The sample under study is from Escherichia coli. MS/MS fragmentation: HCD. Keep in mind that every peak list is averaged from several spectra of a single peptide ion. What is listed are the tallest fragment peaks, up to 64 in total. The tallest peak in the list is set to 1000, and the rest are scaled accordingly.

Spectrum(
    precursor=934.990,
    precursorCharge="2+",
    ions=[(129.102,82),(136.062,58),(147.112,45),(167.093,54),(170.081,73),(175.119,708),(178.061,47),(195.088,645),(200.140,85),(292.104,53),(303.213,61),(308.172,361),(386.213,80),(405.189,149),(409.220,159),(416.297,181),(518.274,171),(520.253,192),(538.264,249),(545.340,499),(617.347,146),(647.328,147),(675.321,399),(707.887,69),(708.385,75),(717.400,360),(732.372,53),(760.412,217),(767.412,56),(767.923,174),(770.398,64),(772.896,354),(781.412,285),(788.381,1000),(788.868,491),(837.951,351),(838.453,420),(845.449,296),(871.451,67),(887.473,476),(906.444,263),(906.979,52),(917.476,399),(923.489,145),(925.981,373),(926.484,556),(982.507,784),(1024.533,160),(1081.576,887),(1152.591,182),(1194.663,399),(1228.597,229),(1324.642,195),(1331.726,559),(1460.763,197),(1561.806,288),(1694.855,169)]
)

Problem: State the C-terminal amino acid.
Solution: R, that is, arginine.

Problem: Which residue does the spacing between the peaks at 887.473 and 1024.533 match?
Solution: Taking the difference yields 137.060, in agreement with histidine (H), residue mass 137.059.

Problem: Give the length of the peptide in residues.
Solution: Length: 16 residues.

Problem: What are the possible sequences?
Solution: GHLTEHIVHQGDELKR [99%]

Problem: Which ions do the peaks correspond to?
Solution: 167.093 a2; 175.119 y1; 195.088 b2; 303.213 y2; 308.172 b3; 409.220 b4; 416.297 y3; 520.253 b5-H2O; 538.264 b5; 545.340 y4; 647.328 a6; 675.321 b6; 770.398 b7-H2O; 772.896 y13-NH3^2; 781.412 y13^2; 837.951 y14^2; 838.453 y14^2 13C; 845.449 y7; 887.473 b8; 925.981 parent-H2O^2; 926.484 parent-NH3^2; 982.507 y8; 1024.533 b9; 1081.576 y9; 1152.591 b10; 1194.663 y10; 1324.642 b12; 1331.726 y11; 1460.763 y12; 1561.806 y13; 1694.855 b15

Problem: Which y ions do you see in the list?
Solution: y1, y2, y3, y4, y7, y8, y9, y10, y11, y12, y13 and y14.

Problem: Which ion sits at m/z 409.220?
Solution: The annotation at m/z 409.220 is b4, which stands for the first 4 residues (GHLT), charge 1+.

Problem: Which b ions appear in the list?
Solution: b2, b3, b4, b5, b6, b8, b9, b10, b12 and b15.